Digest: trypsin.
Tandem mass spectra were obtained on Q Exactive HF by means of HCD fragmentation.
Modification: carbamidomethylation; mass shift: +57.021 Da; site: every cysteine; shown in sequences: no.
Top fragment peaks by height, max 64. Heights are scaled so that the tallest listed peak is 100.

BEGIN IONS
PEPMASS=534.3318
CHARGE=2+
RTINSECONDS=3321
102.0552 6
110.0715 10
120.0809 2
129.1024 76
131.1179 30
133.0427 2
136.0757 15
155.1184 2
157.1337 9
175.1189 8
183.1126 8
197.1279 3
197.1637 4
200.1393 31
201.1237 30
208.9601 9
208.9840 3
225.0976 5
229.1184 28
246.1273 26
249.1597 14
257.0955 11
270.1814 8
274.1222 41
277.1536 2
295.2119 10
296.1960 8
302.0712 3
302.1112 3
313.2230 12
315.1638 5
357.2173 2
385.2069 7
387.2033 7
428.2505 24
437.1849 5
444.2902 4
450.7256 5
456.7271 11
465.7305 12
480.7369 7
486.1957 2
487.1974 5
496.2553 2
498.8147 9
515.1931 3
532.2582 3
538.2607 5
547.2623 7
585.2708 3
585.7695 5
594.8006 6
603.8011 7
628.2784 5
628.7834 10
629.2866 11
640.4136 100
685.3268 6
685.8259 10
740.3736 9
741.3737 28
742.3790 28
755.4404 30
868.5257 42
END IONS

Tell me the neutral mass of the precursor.
Multiplying (m/z − 1.00728) by 2 gives a neutral mass of 1066.649 Da.

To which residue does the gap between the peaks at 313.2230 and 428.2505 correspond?
Here the gap is 115.0275, a match for aspartate (D) with its residue mass of 115.0269.

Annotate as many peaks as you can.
{"y1": 175.1189, "y4": 444.2902, "y6": 640.4136, "y7": 755.4404, "y8": 868.5257, "y9++": 498.8147, "b2": 200.1393, "b3": 313.2230, "b4": 428.2505, "b2-NH3": 183.1126, "b3-H2O": 295.2119, "b3-NH3": 296.1960, "internal VLG": 270.1814}

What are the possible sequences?
AKLDPVVLGR [almost certain, 99%]

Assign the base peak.
That's y6 at m/z 640.4136, in other words the last 6 residues (PVVLGR), charge 1+.

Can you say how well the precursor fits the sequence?
m/z calculated: 534.3322. Resulting error: -0.8 ppm.

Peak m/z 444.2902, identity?
At m/z 444.2902: y4, corresponding to the last 4 residues (VLGR), charge 1+.